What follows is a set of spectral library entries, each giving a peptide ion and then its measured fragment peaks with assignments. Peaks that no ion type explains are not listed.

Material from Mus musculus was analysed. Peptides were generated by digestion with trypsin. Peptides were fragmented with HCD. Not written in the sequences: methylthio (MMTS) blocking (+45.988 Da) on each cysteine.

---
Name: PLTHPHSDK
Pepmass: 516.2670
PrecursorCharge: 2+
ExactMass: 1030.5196
MZ: [147.113, 183.149, 211.119, 211.144, 215.139, 221.103, 235.118, 239.114, 262.139, 312.191, 331.161, 349.172, 360.675, 402.193, 411.199, 421.255, 431.239, 434.211, 437.178, 443.215, 449.250, 458.735, 467.741, 473.226, 486.231, 507.262, 546.300, 565.274, 583.283, 655.364, 665.353, 683.361, 702.331, 720.342, 770.396, 803.377, 821.389, 867.404, 885.421, 916.467, 934.474]
RelativeIntensity: [15.81, 78.29, 6.85, 42.64, 1.65, 1.63, 8.60, 6.51, 10.21, 24.22, 1.92, 22.25, 5.47, 8.11, 21.91, 12.37, 10.13, 1.79, 8.16, 13.87, 23.57, 4.36, 21.84, 2.13, 14.81, 57.51, 1.71, 18.90, 100.00, 1.79, 1.86, 8.36, 11.33, 19.77, 5.00, 11.20, 83.14, 2.62, 16.81, 3.65, 28.85]
ion: ["y1", "a2", "int. TH-CO", "b2", "int. LT", "int. TH-H2O", "int. HP", "int. TH", "y2", "b3", "y3-H2O", "y3", "y6(2+)", "y7-H2O(2+)", "y7(2+)", "a4", "b4-H2O", "b8-H2O(2+)", "int. PHSD", "b8(2+)", "b4", "y8-H2O(2+)", "y8(2+)", "int. THPH", "y4", "parent-H2O(2+)", "b5", "y5-H2O", "y5", "a6", "b6-H2O", "b6", "y6-H2O", "y6", "b7", "y7-H2O", "y7", "b8-H2O", "b8", "y8-H2O", "y8"]
Reliability: 99%

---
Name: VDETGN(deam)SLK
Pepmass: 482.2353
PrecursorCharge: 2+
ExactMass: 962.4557
MZ: [147.113, 187.108, 215.103, 217.082, 245.077, 260.197, 344.145, 347.229, 462.256, 519.277, 620.325, 731.357, 749.367, 846.384, 864.394]
RelativeIntensity: [22.99, 35.45, 51.12, 4.86, 10.42, 7.76, 6.56, 29.86, 10.47, 35.86, 44.87, 23.69, 63.92, 14.55, 100.00]
ion: ["y1", "a2", "b2", "int. DE-CO", "int. DE", "y2", "b3", "y3", "y4", "y5", "y6", "y7-H2O", "y7", "y8-H2O", "y8"]
Reliability: 99%

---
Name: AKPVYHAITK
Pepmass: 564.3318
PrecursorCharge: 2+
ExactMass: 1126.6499
MZ: [147.113, 200.140, 432.283, 464.766, 528.816, 568.286, 569.337, 681.374, 732.403, 910.514, 928.524]
RelativeIntensity: [19.96, 22.47, 4.98, 93.87, 5.48, 13.80, 6.67, 19.21, 24.65, 5.16, 100.00]
ion: ["y1", "b2", "y4", "y8(2+)", "y9(2+)", "int. PVYHA", "y5", "int. PVYHAI", "y6", "y8-H2O", "y8"]
Reliability: 99%

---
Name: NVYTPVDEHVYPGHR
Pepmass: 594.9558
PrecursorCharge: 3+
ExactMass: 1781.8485
MZ: [136.075, 175.119, 186.123, 214.118, 377.180, 466.251, 578.255, 629.314, 653.319, 703.842, 728.384, 776.371, 785.375, 865.444, 994.478, 1109.509, 1305.634]
RelativeIntensity: [18.02, 19.16, 99.14, 25.65, 10.03, 29.87, 12.91, 37.91, 100.00, 24.53, 23.00, 12.82, 20.01, 18.71, 12.60, 20.08, 19.37]
ion: ["Y immonium", "y1", "a2", "b2", "b3", "y4", "int. PVDEH", "y5", "y11(2+)", "y12(2+)", "y6", "y13-H2O(2+)", "y13(2+)", "y7", "y8", "y9", "y11"]
Reliability: 99%